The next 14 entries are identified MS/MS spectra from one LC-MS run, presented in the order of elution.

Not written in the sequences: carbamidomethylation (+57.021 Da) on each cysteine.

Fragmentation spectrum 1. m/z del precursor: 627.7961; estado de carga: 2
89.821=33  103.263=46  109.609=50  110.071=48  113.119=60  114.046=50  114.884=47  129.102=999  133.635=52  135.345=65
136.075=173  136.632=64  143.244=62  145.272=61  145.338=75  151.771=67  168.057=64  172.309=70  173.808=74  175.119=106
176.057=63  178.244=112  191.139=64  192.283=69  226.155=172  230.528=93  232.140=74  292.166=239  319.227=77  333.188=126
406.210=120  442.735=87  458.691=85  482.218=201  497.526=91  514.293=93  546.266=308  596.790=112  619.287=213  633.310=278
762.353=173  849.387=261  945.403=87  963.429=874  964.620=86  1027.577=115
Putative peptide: YKNSEHYTGR
How sure: confident
Lower-ranked matches: nothing close
Theoretical neutral mass: 1253.5789 Da | Mass error: -1.0 ppm | Intensity explained: 49% | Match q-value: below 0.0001 | Residues the ladder does not order: H6-Y7
Peak labels: 175.119 y1; 232.140 y2; 333.188 y3; 633.310 y5; 762.353 y6; 849.387 y7; 963.429 y8; 482.218 y8++; 546.266 y9++; 292.166 b2; 406.210 b3; 619.287 prec-NH3++; 110.071 imm. H; 136.075 imm. Y

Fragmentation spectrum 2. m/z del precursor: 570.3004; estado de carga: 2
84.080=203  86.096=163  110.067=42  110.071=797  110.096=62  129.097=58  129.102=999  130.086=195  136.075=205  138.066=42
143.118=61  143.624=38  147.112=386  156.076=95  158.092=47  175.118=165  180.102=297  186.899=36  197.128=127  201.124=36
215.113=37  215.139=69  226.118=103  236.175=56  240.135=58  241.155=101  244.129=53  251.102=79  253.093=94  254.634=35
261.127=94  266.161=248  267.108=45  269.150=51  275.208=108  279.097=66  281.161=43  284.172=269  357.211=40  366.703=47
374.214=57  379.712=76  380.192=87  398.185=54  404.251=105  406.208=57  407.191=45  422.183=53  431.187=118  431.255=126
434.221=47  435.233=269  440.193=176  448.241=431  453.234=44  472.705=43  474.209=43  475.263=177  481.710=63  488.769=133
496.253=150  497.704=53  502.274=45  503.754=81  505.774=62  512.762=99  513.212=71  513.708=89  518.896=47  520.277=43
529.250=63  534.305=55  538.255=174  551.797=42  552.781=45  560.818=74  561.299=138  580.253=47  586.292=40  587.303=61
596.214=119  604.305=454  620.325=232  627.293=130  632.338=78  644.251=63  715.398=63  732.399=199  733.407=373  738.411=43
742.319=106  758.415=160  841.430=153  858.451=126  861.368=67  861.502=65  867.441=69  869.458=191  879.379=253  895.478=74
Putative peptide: YDKLTDEKK
How sure: confident
Lower-ranked matches: nothing close
Theoretical neutral mass: 1138.5870 Da | Mass error: -0.7 ppm | Intensity explained: 30% | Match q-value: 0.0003 | Residues the ladder does not order: T5-D6
Peak labels: 147.112 y1; 275.208 y2; 404.251 y3; 620.325 y5; 733.407 y6; 861.502 y7; 431.255 y7++; 488.769 y8++; 279.097 b2; 407.191 b3; 520.277 b4; 129.102 y1-H2O; 130.086 y1-NH3; 715.398 y6-H2O; 251.102 a2; 561.299 prec-H2O++; 357.211 DKL internal; 84.080 imm. K-NH3; 86.096 imm. L/I; 136.075 imm. Y

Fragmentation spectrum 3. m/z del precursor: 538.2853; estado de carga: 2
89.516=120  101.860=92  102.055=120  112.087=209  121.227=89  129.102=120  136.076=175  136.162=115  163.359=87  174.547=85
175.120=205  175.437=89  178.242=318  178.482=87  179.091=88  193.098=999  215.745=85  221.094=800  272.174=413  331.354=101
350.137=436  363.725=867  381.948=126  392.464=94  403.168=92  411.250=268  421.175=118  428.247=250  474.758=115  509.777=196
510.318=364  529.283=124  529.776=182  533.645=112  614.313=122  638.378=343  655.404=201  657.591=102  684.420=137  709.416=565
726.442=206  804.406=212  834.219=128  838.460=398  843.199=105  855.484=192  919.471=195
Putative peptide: GYEAQVRPR
How sure: confident
Lower-ranked matches: nothing close
Theoretical neutral mass: 1074.5570 Da | Mass error: -0.9 ppm | Intensity explained: 75% | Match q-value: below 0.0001 | Residues the ladder does not order: Q5-R7
Peak labels: 175.120 y1; 272.174 y2; 655.404 y5; 726.442 y6; 363.725 y6++; 855.484 y7; 428.247 y7++; 509.777 y8++; 221.094 b2; 350.137 b3; 421.175 b4; 804.406 b7; 411.250 y3-NH3; 510.318 y4-NH3; 638.378 y5-NH3; 709.416 y6-NH3; 838.460 y7-NH3; 403.168 b4-H2O; 193.098 a2; 529.283 prec-H2O++; 529.776 prec-NH3++; 102.055 imm. E; 112.087 imm. R-NH3; 136.076 imm. Y

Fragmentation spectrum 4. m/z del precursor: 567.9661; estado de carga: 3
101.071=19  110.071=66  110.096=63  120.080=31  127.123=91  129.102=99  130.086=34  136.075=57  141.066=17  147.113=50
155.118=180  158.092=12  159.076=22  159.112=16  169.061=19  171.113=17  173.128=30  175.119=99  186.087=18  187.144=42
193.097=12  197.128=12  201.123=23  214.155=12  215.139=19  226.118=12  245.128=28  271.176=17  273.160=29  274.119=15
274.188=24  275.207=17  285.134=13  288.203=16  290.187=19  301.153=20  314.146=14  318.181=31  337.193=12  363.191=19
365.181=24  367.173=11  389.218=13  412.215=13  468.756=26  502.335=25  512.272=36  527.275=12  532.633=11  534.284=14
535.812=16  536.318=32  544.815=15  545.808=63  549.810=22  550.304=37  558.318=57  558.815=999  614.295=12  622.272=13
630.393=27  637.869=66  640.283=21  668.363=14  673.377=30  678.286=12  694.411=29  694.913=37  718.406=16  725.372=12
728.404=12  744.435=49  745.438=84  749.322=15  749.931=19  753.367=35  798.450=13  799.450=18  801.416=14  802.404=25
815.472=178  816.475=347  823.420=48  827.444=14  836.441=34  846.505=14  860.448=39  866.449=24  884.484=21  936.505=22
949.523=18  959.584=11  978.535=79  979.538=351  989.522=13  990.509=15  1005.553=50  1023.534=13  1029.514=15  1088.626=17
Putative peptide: TGAHSWILYHFNKK
How sure: fairly confident
Lower-ranked matches: nothing close
Theoretical neutral mass: 1700.8787 Da | Mass error: -1.3 ppm | Intensity explained: 15% | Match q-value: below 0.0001 | Residues the ladder does not order: A3-H4, S5-W6, F11-N12
Peak labels: 147.113 y1; 275.207 y2; 536.318 y4; 673.377 y5; 337.193 y5++; 836.441 y6; 949.523 y7; 668.363 y10++; 534.284 y13+++; 159.076 b2; 367.173 b4; 640.283 b6; 753.367 b7; 866.449 b8; 1029.514 b9; 129.102 y1-H2O; 130.086 y1-NH3; 141.066 b2-H2O; 622.272 b6-H2O; 725.372 a7; 110.071 imm. H; 120.080 imm. F; 136.075 imm. Y

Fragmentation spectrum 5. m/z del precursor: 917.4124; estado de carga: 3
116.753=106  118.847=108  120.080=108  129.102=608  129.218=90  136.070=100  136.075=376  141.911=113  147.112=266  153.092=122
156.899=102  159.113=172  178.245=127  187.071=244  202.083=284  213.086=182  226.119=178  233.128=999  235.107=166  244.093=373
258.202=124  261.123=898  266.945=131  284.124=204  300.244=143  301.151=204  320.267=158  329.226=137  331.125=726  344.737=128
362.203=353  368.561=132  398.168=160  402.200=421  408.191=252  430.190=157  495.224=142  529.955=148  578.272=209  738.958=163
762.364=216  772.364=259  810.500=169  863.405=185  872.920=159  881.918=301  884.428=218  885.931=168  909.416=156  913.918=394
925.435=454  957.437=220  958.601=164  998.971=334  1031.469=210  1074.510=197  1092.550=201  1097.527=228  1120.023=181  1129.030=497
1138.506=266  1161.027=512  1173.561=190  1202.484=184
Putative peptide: VSGGEPYFSPDANKVM(ox)QTTM(ox)SESQK
How sure: fairly confident
Lower-ranked matches: nothing close
Theoretical neutral mass: 2749.2211 Da | Mass error: -2.1 ppm | Intensity explained: 56% | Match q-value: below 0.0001 | Residues the ladder does not order: V1-G4, P6-F8, P10-A12, N13-V15, M16-M20, S21-E22, S23-Q24
Peak labels: 147.112 y1; 362.203 y3; 578.272 y5; 1202.484 y10; 772.364 y13++; 913.918 y16++; 957.437 y17++; 1161.027 y20++; 301.151 b4; 430.190 b5; 129.102 y1-H2O; 762.364 y7-CH4SO; 863.405 y8-CH4SO; 909.416 y8-H2O; 1138.506 y10-CH4SO; 881.918 y16-CH4SO++; 925.435 y17-CH4SO++; 1129.030 y20-CH4SO++; 226.119 b3-H2O; 159.113 a2; 402.200 a5; 202.083 SGG internal; 244.093 GGE internal; 284.124 GEP internal; 331.125 SGGE internal; 398.168 YFS internal; 408.191 PYF internal; 495.224 PYFS internal; 120.080 imm. F; 136.075 imm. Y

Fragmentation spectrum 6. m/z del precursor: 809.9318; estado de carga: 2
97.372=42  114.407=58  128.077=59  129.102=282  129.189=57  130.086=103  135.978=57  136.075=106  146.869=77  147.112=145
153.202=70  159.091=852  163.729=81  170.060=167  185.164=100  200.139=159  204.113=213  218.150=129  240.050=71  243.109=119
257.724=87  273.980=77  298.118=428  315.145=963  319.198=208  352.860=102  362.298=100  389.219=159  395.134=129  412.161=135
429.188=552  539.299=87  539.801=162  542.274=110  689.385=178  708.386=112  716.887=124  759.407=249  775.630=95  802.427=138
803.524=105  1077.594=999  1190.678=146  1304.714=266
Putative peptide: WQNLPYKEQLTAK
How sure: confident
Lower-ranked matches: nothing close
Theoretical neutral mass: 1617.8515 Da | Mass error: -1.5 ppm | Intensity explained: 76% | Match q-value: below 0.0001 | Residues the ladder does not order: P5-K7, E8-L10
Peak labels: 147.112 y1; 218.150 y2; 319.198 y3; 689.385 y6; 1077.594 y9; 539.299 y9++; 1190.678 y10; 1304.714 y11; 716.887 y12++; 315.145 b2; 429.188 b3; 542.274 b4; 129.102 y1-H2O; 130.086 y1-NH3; 200.139 y2-H2O; 708.386 y12-NH3++; 298.118 b2-NH3; 412.161 b3-NH3; 243.109 QN internal; 389.219 PYK internal; 759.407 PYKEQL internal; 136.075 imm. Y; 159.091 imm. W

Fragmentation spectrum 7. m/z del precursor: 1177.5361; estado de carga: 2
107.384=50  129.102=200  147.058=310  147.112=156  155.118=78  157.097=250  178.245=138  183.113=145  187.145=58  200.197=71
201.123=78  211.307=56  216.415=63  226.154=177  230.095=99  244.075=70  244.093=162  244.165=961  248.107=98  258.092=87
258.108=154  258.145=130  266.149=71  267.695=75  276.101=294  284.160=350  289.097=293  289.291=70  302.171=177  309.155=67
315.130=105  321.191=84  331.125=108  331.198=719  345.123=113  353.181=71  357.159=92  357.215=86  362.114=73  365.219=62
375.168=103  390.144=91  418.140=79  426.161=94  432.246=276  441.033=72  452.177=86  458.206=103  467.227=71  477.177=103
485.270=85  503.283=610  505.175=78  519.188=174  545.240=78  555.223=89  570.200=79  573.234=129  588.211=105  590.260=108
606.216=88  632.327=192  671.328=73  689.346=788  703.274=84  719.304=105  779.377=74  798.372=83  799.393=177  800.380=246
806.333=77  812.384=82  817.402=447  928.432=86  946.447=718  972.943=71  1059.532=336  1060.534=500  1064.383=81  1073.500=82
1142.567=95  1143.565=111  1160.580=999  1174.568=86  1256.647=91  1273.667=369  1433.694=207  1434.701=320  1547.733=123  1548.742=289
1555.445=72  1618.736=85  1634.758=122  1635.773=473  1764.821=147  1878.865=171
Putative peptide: LSTM(ox)NENSCILLDQSEATSPK
How sure: fairly confident
Lower-ranked matches: nothing close
Theoretical neutral mass: 2353.0777 Da | Mass error: -8.5 ppm | Intensity explained: 28% | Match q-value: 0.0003 | Residues the ladder does not order: L1-S2, M4-N7, S8-S15
Peak labels: 147.112 y1; 244.165 y2; 331.198 y3; 432.246 y4; 503.283 y5; 632.327 y6; 1548.742 y14; 201.123 b2; 302.171 b3; 806.333 b7; 129.102 y1-H2O; 226.154 y2-H2O; 485.270 y5-H2O; 183.113 b2-H2O; 284.160 b3-H2O; 545.240 b5-H2O; 331.125 ENS internal; 362.114 NSC internal; 505.175 M(ox)NEN internal

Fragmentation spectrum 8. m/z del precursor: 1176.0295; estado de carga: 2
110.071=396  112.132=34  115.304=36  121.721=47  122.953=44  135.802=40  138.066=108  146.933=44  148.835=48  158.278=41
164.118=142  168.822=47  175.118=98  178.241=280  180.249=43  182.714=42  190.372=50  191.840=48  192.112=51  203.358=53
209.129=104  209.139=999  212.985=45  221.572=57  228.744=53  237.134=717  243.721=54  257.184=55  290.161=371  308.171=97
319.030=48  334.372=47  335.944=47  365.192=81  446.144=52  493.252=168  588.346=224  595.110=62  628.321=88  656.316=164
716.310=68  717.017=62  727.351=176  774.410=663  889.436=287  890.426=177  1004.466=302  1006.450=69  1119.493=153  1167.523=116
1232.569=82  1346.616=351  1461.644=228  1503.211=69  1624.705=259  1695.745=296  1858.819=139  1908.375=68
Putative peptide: HVAGQYAYDNLDDDGEAQTLR
How sure: confident
Lower-ranked matches: nothing close
Theoretical neutral mass: 2350.0462 Da | Mass error: -0.7 ppm | Intensity explained: 73% | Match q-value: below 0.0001 | Residues the ladder does not order: H1-V2, G15-E16, A17-L20
Peak labels: 175.118 y1; 588.346 y5; 774.410 y7; 889.436 y8; 1004.466 y9; 1346.616 y12; 1461.644 y13; 1624.705 y14; 1695.745 y15; 1858.819 y16; 237.134 b2; 308.171 b3; 365.192 b4; 493.252 b5; 656.316 b6; 727.351 b7; 1119.493 b10; 1232.569 b11; 290.161 b3-H2O; 209.139 a2; 628.321 a6; 1167.523 prec-NH3++; 110.071 imm. H

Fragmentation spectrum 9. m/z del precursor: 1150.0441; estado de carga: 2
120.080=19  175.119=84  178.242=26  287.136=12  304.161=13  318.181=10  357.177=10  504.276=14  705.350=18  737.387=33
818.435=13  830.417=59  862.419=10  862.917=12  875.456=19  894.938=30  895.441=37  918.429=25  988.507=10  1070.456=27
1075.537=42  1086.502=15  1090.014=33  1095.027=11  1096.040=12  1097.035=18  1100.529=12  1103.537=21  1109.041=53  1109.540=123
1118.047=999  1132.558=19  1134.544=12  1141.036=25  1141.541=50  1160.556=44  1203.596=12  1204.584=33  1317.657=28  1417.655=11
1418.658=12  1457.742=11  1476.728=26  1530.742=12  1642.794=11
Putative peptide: LGFEEGERIESSM(ox)ISNSIER
How sure: fairly confident
Lower-ranked matches: nothing close
Theoretical neutral mass: 2298.0798 Da | Mass error: -2.7 ppm | Intensity explained: 74% | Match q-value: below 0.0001 | Residues the ladder does not order: L1-F3, G6-R8, I9-E10, S11-M13, S15-N16, S17-I18
Peak labels: 175.119 y1; 304.161 y2; 504.276 y4; 705.350 y6; 818.435 y7; 862.419 y15++; 318.181 b3; 918.429 b8; 1160.556 b10; 287.136 y2-NH3; 988.507 y9-CH4SO; 1075.537 y10-CH4SO; 1204.584 y11-CH4SO; 1317.657 y12-CH4SO; 830.417 y15-CH4SO++; 1417.655 b13-CH4SO; 1530.742 b14-CH4SO; 1132.558 a10; 1118.047 prec-CH4SO++; 1141.036 prec-H2O++; 1141.541 prec-NH3++; 120.080 imm. F; 862.917 y15++ iso1; 1418.658 b13-CH4SO iso1

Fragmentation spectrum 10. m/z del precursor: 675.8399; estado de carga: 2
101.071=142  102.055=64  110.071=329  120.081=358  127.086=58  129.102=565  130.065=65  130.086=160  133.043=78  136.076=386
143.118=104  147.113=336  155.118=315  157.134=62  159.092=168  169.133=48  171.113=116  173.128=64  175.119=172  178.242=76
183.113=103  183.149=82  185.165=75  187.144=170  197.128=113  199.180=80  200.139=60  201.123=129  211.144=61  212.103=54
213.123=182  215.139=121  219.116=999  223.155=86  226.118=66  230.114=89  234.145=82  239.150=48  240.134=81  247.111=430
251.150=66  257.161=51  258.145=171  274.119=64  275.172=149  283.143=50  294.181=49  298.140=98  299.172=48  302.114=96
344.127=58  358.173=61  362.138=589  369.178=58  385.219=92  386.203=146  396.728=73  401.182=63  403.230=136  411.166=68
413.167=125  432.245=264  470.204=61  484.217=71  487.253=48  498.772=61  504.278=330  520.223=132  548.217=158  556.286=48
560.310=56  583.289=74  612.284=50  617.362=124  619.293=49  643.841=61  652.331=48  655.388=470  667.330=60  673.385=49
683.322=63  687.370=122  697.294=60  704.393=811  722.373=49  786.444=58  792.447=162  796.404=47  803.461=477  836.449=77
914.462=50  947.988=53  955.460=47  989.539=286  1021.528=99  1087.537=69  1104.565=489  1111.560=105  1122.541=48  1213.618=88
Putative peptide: M(ox)VDWVSLTQQK
How sure: confident
Lower-ranked matches: nothing close
Theoretical neutral mass: 1349.6649 Da | Mass error: +0.2 ppm | Intensity explained: 57% | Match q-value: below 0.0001 | Residues the ladder does not order: M1-V2
Peak labels: 147.113 y1; 275.172 y2; 403.230 y3; 504.278 y4; 617.362 y5; 704.393 y6; 803.461 y7; 989.539 y8; 1104.565 y9; 247.111 b2; 362.138 b3; 548.217 b4; 129.102 y1-H2O; 130.086 y1-NH3; 257.161 y2-H2O; 258.145 y2-NH3; 385.219 y3-H2O; 386.203 y3-NH3; 487.253 y4-NH3; 687.370 y6-NH3; 1087.537 y9-NH3; 183.113 b2-CH4SO; 298.140 b3-CH4SO; 344.127 b3-H2O; 484.217 b4-CH4SO; 583.289 b5-CH4SO; 219.116 a2; 520.223 a4; 643.841 prec-CH4SO++; 667.330 prec-NH3++; 173.128 SL-CO internal; 201.123 SL internal; 212.103 TQ-H2O internal; 230.114 TQ internal; 274.119 DW-CO internal; 302.114 DW internal; 358.173 TQQ internal; 401.182 VDW internal; 101.071 imm. Q; 159.092 imm. W
Probable second peptide in the scan: LTLGQYLQPTSK/2 at m/z 674.88, with 215.139 b2; 234.145 y2; 432.245 y4; 673.385 y6; 836.449 y7; 1021.528 y9

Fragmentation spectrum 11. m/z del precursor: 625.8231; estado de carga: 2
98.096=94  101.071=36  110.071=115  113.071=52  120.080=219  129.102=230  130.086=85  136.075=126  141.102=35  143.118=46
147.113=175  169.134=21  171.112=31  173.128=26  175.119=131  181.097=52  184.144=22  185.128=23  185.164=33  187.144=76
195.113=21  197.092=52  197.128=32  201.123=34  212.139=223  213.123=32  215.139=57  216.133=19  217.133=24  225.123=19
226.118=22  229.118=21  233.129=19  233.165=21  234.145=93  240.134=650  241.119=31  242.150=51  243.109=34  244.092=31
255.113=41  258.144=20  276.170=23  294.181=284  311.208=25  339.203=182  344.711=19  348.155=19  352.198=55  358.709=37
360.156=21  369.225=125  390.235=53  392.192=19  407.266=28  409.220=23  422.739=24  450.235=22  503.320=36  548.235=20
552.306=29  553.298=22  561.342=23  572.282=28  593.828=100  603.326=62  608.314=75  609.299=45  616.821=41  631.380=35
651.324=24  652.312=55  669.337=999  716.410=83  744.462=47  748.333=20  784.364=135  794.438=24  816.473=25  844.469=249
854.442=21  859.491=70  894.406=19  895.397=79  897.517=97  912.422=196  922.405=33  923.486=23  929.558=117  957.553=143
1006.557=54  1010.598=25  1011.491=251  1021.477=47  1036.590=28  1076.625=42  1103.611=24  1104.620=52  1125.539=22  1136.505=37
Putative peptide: M(ox)PFDLQIGVSK
How sure: fairly confident
Lower-ranked matches: nothing close
Theoretical neutral mass: 1249.6377 Da | Mass error: -4.8 ppm | Intensity explained: 19% | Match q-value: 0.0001 | Residues the ladder does not order: G8-V9
Peak labels: 147.113 y1; 234.145 y2; 390.235 y4; 503.320 y5; 631.380 y6; 744.462 y7; 859.491 y8; 1006.557 y9; 1103.611 y10; 552.306 y10++; 748.333 b6; 129.102 y1-H2O; 130.086 y1-NH3; 216.133 y2-H2O; 181.097 b2-CH4SO; 854.442 b8-CH4SO; 593.828 prec-CH4SO++; 616.821 prec-H2O++; 101.071 imm. Q; 120.080 imm. F

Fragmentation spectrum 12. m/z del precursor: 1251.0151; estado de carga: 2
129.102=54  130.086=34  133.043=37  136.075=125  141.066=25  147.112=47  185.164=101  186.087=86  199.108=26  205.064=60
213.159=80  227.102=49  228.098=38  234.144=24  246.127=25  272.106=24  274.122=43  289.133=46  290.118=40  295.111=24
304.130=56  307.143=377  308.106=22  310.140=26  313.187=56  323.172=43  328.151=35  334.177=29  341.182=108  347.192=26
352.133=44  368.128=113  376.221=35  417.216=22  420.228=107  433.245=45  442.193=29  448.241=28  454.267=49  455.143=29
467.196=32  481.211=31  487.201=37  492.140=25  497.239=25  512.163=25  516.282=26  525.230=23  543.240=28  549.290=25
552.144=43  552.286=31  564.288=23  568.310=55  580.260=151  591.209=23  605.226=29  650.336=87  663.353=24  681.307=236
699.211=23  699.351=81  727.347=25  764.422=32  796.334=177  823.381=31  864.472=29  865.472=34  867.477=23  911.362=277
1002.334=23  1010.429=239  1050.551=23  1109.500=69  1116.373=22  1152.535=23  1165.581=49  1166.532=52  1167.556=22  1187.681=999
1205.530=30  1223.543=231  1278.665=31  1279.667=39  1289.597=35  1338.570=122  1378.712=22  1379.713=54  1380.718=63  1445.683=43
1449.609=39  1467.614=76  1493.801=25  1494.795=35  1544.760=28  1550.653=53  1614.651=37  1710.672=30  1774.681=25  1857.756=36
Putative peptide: VLYGM(ox)FCM(ox)EDGGVVDDTCICK
How sure: confident
Lower-ranked matches: nothing close
Theoretical neutral mass: 2500.0089 Da | Mass error: +2.7 ppm | Intensity explained: 57% | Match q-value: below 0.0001 | Residues the ladder does not order: V1-L2, M5-F6
Peak labels: 147.112 y1; 307.143 y2; 420.228 y3; 580.260 y4; 681.307 y5; 796.334 y6; 911.362 y7; 1010.429 y8; 1109.500 y9; 1223.543 y11; 1338.570 y12; 1467.614 y13; 1614.651 y14; 1774.681 y15; 213.159 b2; 376.221 b3; 433.245 b4; 727.347 b6; 129.102 y1-H2O; 130.086 y1-NH3; 289.133 y2-H2O; 290.118 y2-NH3; 1205.530 y11-H2O; 1449.609 y13-H2O; 1550.653 y14-CH4SO; 1710.672 y15-CH4SO; 1857.756 y16-CH4SO; 516.282 b5-CH4SO; 663.353 b6-CH4SO; 823.381 b7-CH4SO; 185.164 a2; 699.351 a6; 205.064 GM(ox) internal; 246.127 CI-CO internal; 274.122 CI internal; 295.111 M(ox)F internal; 308.106 FC internal; 313.187 GGVV internal; 334.177 LYG internal; 352.133 GM(ox)F internal; 368.128 YGM(ox) internal; 455.143 M(ox)FC internal; 481.211 LYGM(ox) internal; 492.140 DDTC internal; 512.163 GM(ox)FC internal; 552.144 CM(ox)ED internal; 133.043 imm. C(cam); 136.075 imm. Y

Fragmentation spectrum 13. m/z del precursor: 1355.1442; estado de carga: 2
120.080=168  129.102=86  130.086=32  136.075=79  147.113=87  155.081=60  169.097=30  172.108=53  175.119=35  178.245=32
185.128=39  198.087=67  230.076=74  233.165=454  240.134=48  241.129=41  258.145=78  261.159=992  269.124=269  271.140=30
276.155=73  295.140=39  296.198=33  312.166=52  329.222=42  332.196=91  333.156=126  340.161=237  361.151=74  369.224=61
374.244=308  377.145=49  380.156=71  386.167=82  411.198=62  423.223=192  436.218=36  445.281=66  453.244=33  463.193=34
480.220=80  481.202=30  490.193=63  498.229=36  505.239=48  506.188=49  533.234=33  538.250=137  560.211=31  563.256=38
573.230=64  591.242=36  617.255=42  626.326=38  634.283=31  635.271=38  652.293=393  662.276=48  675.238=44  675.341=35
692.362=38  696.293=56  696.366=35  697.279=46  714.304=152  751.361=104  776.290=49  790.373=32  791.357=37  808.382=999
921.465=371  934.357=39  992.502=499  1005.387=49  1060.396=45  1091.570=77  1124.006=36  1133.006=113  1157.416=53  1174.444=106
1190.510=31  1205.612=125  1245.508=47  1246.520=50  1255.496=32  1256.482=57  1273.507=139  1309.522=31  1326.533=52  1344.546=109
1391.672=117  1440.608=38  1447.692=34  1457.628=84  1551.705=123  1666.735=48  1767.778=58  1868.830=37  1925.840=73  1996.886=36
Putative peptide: LFIAPGNAGTTDCGENVAIGVNDFEK
How sure: confident
Lower-ranked matches: nothing close
Theoretical neutral mass: 2708.2752 Da | Mass error: -0.5 ppm | Intensity explained: 70% | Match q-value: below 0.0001 | Residues the ladder does not order: L1-F2, P5-N7, G14-E15
Peak labels: 147.113 y1; 276.155 y2; 423.223 y3; 538.250 y4; 652.293 y5; 751.361 y6; 808.382 y7; 921.465 y8; 992.502 y9; 1091.570 y10; 1205.612 y11; 1391.672 y13; 1551.705 y14; 1666.735 y15; 1767.778 y16; 1868.830 y17; 1925.840 y18; 1996.886 y19; 1133.006 y22++; 261.159 b2; 374.244 b3; 445.281 b4; 129.102 y1-H2O; 130.086 y1-NH3; 258.145 y2-H2O; 634.283 y5-H2O; 635.271 y5-NH3; 790.373 y7-H2O; 791.357 y7-NH3; 1124.006 y22-H2O++; 696.366 b7-NH3; 233.165 a2; 155.081 PG internal; 169.097 AP internal; 185.128 IA internal; 230.076 ND internal; 269.124 PGN internal; 271.140 GVN internal; 332.196 FIA internal; 340.161 APGN internal; 377.145 NDF internal; 386.167 GVND internal; 498.229 PGNAGT internal; 506.188 NDFE internal; 120.080 imm. F

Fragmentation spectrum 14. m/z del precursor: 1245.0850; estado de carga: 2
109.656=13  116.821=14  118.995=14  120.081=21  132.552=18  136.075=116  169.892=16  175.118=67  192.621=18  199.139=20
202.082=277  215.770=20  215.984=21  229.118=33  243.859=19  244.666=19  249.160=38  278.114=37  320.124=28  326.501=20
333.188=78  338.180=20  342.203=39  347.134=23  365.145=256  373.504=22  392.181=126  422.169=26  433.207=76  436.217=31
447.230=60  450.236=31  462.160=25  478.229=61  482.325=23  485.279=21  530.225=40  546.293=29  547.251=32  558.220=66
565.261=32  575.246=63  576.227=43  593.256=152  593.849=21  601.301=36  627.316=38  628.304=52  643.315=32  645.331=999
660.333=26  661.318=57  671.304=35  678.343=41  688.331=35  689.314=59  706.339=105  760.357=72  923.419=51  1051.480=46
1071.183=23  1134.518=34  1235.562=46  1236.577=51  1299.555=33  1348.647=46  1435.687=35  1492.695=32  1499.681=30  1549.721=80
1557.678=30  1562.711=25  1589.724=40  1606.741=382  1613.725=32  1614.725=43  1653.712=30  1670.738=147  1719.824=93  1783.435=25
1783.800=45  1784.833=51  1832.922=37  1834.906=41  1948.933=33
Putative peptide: SNYIDLIGGGSLTM(ox)QYDPTNGTR
How sure: confident
Lower-ranked matches: nothing close
Theoretical neutral mass: 2488.1540 Da | Mass error: +0.6 ppm | Intensity explained: 77% | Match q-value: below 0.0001 | Residues the ladder does not order: S1-N2, S11-L12, T13-M14, P18-T19, G21-T22
Peak labels: 175.118 y1; 333.188 y3; 447.230 y4; 645.331 y6; 760.357 y7; 923.419 y8; 1051.480 y9; 1299.555 y11; 1499.681 y13; 1613.725 y15; 1670.738 y16; 202.082 b2; 365.145 b3; 478.229 b4; 593.256 b5; 706.339 b6; 627.316 y6-H2O; 628.304 y6-NH3; 1134.518 y10-CH4SO; 1235.562 y11-CH4SO; 1348.647 y12-CH4SO; 1435.687 y13-CH4SO; 1492.695 y14-CH4SO; 1606.741 y16-CH4SO; 1653.712 y16-NH3; 1719.824 y17-CH4SO; 1832.922 y18-CH4SO; 347.134 b3-H2O; 575.246 b5-H2O; 576.227 b5-NH3; 688.331 b6-H2O; 689.314 b6-NH3; 1549.721 b15-NH3; 450.236 a4; 565.261 a5; 678.343 a6; 1236.577 prec-NH3++; 229.118 ID internal; 278.114 NY internal; 342.203 IDL internal; 392.181 YID internal; 136.075 imm. Y; 1614.725 y15 iso1

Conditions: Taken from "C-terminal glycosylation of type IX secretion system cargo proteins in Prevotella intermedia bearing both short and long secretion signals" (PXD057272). Taxonomy: Prevotella intermedia ATCC 25611 = DSM 20706. The study characterises C-terminal glycosylation and signal cleavage of type IX secretion system cargo proteins in Prevotella intermedia, which carry short or long C-terminal signal domains. Membrane and outer membrane vesicle fractions were partially deglycosylated, separated by SDS-PAGE into gel segments and analysed by LC-MS/MS; culture fluid proteins below 10 kDa were analysed to locate cleavage sites. Anaerobic culture 24 h; membrane, vesicle and culture fluid fractions; partial TFMS deglycosylation; SDS-PAGE into 12 gel segments, in-gel trypsin digestion; nanoLC-MS/MS on Orbitrap Fusion Lumos with FAIMS (-25/-45 V), HCD and targeted CID. Experimental condition: strain: ATCC 25611; medium: brain-heart infusion and tryptic soy broth with hemin, vitamin K and cysteine; time: 24 h growth. The enzyme used for digestion was trypsin. Measurements were performed with Orbitrap Fusion Lumos as the instrument.